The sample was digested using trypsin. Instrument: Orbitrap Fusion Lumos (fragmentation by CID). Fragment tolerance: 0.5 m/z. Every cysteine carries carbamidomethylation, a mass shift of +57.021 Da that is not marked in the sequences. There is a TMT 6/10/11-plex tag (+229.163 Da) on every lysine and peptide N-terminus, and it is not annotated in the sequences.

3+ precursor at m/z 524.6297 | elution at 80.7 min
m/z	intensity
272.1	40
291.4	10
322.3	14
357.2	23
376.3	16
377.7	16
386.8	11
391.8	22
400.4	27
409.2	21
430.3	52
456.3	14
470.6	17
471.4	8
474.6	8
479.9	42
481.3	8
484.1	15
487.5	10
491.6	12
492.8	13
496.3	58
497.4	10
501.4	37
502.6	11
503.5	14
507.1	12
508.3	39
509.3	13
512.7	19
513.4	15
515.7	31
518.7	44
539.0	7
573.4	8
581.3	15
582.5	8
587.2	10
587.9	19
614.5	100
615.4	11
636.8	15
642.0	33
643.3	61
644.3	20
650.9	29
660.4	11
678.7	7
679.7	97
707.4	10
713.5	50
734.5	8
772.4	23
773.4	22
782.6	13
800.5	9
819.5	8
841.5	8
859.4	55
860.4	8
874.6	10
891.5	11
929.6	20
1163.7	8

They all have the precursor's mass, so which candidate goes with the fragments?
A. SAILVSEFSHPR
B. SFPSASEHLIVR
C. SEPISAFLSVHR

Option: A; peptide: SAILVSEFSHPR. How many b and y ions match? 17 for A, 1 for B and 1 for C.

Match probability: 99%
Assigned peaks: 272.1 y2; 409.2 y3; 496.3 y4; 643.3 y5; 322.3 y5++; 772.4 y6; 386.8 y6++; 859.4 y7; 430.3 y7++; 479.9 y8++; 501.4 b3; 614.5 b4; 713.5 b5; 800.5 b6; 929.6 b7; 539.0 b8++; 1163.7 b9; 650.9 b10++; 391.8 b6-H2O++; 456.3 b7-H2O++; 573.4 b9-H2O++; 642.0 b10-H2O++; 518.7 parent-H2O+++; 497.4 y4 13C; 502.6 b3 13C; 615.4 b4 13C; 644.3 y5 13C; 860.4 y7 13C